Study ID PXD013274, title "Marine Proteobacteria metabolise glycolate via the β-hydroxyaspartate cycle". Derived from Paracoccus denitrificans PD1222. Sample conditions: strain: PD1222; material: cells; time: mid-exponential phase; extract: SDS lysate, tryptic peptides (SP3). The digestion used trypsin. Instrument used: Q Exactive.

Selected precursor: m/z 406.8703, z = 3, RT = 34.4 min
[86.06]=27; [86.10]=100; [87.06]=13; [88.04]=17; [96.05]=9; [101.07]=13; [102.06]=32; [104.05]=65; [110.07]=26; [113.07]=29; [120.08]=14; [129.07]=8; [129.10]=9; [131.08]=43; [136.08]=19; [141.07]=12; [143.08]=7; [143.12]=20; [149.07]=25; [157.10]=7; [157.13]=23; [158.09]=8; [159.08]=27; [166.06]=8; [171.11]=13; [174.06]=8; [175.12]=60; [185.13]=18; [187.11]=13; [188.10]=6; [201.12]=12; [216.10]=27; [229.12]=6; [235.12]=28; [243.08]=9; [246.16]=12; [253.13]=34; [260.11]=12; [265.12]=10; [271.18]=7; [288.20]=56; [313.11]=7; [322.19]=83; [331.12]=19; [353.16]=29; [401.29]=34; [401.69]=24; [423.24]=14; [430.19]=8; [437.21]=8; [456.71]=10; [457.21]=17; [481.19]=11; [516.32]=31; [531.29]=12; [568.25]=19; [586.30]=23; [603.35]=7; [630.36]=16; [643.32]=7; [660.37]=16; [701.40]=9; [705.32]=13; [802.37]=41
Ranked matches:
#1 NTDVEGSDIIR | high
#2 NTDVEGSDILR | very low
The I/L forms fit the peaks equally well.
Modified residues: none; Elemental formula: C49H83N15O21; Explained intensity: 33%; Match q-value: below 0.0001
Matched peaks (first sequence): 175.12 (y1); 288.20 (y2); 401.29 (y3); 516.32 (y4); 603.35 (y5); 660.37 (y6); 216.10 (b2); 331.12 (b3); 430.19 (b4); 158.09 (y1-NH3); 271.18 (y2-NH3); 313.11 (b3-H2O); 87.06 (a1); 188.10 (a2); 86.10 (imm(L/I)); 88.04 (imm(D)); 102.06 (imm(E))
Probably co-isolated: GTMQPHMDFR, charge 3, m/z 407.18; its peaks: 159.08 (b2); 322.19 (y2); 437.21 (y3); 568.25 (y4); 705.32 (y5); 802.37 (y6)